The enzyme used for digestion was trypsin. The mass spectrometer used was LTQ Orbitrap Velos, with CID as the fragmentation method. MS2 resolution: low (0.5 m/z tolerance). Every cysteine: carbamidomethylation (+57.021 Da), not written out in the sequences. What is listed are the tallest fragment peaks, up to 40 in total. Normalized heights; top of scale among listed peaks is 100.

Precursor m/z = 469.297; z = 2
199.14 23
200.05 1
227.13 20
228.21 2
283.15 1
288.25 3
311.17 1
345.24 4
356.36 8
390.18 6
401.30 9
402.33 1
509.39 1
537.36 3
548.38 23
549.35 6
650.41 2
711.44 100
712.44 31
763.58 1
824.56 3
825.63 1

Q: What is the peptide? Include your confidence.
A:
- LLYFILR 95%

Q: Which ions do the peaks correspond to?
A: 288.25: y2, 401.30: y3, 548.38: y4, 711.44: y5, 356.36: y5++, 824.56: y6, 227.13: b2, 390.18: b3, 537.36: b4, 650.41: b5, 763.58: b6, 199.14: a2, 402.33: y3 isotope, 549.35: y4 isotope, 712.44: y5 isotope, 825.63: y6 isotope

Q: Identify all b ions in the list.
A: b2, b3, b4, b5 and b6.

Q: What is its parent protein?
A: Protein p97 cilium adhesin (P97, Q601L9, Mesomycoplasma hyopneumoniae), residues 1071 to 1077.

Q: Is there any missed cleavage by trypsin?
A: The peptide contains none.

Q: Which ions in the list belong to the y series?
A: y2, y3, y4, y5 and y6.